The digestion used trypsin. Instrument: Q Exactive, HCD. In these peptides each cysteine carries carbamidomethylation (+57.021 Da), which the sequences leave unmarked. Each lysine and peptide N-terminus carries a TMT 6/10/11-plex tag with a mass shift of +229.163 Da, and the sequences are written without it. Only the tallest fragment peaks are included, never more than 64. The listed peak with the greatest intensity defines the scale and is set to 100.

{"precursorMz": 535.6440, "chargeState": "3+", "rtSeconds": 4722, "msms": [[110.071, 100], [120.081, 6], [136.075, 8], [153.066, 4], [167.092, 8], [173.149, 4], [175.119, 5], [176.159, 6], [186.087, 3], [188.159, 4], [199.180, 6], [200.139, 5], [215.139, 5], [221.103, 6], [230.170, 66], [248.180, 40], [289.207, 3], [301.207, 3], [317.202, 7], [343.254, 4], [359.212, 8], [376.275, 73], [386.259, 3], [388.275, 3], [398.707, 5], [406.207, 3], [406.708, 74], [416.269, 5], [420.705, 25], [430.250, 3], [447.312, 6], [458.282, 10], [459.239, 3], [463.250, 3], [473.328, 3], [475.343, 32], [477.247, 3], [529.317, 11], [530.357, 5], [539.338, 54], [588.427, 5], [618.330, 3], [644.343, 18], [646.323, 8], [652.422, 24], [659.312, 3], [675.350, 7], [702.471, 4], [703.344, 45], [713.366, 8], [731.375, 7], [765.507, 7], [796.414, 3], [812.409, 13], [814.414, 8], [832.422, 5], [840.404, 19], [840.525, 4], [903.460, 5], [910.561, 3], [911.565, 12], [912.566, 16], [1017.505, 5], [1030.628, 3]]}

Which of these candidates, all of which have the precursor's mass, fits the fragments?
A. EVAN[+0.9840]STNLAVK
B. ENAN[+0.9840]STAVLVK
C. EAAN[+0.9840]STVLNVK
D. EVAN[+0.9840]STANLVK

Chosen: D (EVAN[+0.9840]STANLVK). Matched b and y fragment ions: 8 for A, 6 for B, 7 for C and 12 for D.

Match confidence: firm, 99%
Matched peaks: y1 = 376.275 | tag ion = 230.170 | y2 = 475.343 | b4 = 644.343 | b3 = 529.317 | b2 = 458.282 | b6-H2O = 814.414 | b5-H2O = 713.366 | b1 = 359.212 | b5 = 731.375 | b6 = 832.422 | b8 = 1017.505 | y3 = 588.427 | b7 = 903.460 | y4 = 702.471